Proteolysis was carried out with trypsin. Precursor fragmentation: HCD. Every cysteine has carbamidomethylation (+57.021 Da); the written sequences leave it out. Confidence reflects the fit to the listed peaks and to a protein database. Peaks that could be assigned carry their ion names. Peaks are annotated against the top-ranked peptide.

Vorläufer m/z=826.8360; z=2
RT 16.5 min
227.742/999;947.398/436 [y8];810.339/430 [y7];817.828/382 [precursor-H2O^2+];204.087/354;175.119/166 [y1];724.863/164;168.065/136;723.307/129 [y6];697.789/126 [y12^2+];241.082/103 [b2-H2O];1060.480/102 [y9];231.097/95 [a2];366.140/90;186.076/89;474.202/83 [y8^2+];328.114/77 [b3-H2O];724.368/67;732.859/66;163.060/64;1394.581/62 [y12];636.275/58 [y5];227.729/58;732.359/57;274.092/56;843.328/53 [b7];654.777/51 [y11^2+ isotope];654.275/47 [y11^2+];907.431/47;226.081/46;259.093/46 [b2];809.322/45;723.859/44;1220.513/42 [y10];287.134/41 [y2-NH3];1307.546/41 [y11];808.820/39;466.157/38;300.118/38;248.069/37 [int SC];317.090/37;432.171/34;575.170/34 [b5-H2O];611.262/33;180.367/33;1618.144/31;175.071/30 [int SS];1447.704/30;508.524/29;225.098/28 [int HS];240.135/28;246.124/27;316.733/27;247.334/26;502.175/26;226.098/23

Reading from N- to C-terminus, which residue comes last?
Residue: arginine (R).

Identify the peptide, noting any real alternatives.
EESSCIHSSCTAER
Assignment confidence: 99%
Competing matches: none

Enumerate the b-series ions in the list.
b2 and b7.

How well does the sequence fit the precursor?
The theoretical m/z is 826.8356, which gives an error of +0.5 ppm.

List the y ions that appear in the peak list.
y1, y5, y6, y7, y8, y9, y10, y11 and y12.

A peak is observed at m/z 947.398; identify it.
The peak at m/z 947.398 is assigned to y8, which represents the last 8 residues (HSSCTAER), charge 1+.